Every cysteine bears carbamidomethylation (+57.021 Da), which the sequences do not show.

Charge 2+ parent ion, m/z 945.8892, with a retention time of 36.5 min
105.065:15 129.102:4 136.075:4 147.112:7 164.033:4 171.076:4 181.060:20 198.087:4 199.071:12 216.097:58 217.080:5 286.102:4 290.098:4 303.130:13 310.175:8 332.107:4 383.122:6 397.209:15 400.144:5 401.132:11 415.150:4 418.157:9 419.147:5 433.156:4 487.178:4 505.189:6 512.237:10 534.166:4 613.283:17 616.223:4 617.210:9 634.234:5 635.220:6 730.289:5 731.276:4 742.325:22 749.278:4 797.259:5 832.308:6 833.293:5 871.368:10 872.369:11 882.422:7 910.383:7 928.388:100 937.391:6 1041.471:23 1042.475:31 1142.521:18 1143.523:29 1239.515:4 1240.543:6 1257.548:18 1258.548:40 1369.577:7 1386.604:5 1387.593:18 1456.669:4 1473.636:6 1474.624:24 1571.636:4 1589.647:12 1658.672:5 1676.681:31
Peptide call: SQSDSEDTIGEETDSYK - firm, 99%
Monoisotopic mass: 1889.7650 Da; Error: -0.6 ppm; Backbone bonds with an ion: 15 of 16; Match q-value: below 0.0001; Protein: Protein NDH-DEPENDENT CYCLIC ELECTRON FLOW 5 (KIW84_012380, A0A9D5GW80); Precursor neutral mass: 1889.764 Da; Stretches of unproven order: S1-Q2
Assignments:
105.065 15 none
129.102 4 y1-H2O
136.075 4 Y immonium
147.112 7 y1
164.033 4 none
171.076 4 none
181.060 20 none
198.087 4 b2-H2O
199.071 12 b2-NH3
216.097 58 b2
217.080 5 internal-SE
286.102 4 b3-NH3
290.098 4 internal-SDS
303.130 13 b3
310.175 8 y2
332.107 4 internal-DSE
383.122 6 none
397.209 15 y3
400.144 5 b4-H2O
401.132 11 b4-NH3
415.150 4 none
418.157 9 b4
419.147 5 none
433.156 4 internal-SEDT
487.178 4 b5-H2O
505.189 6 b5
512.237 10 y4
534.166 4 none
613.283 17 y5
616.223 4 b6-H2O
617.210 9 b6-NH3
634.234 5 b6
635.220 6 none
730.289 5 none
731.276 4 none
742.325 22 y6
749.278 4 none
797.259 5 none
832.308 6 none
833.293 5 none
871.368 10 y7
872.369 11 y7 M+1
882.422 7 none
910.383 7 y8-H2O
928.388 100 y8
937.391 6 none
1041.471 23 y9
1042.475 31 none
1142.521 18 y10
1143.523 29 none
1239.515 4 none
1240.543 6 none
1257.548 18 y11
1258.548 40 none
1369.577 7 y12-NH3
1386.604 5 y12
1387.593 18 none
1456.669 4 none
1473.636 6 y13
1474.624 24 none
1571.636 4 y14-NH3
1589.647 12 none
1658.672 5 y15-NH3
1676.681 31 none

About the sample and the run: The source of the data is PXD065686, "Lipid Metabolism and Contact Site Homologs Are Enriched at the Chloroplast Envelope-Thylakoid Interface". organism=Lathyrus oleraceus. Sample details: material: chloroplast membrane fraction; extract: sucrose gradient membrane fraction, in-gel tryptic digest. Protein cleavage by trypsin. Measurements were performed with Orbitrap Eclipse as the instrument.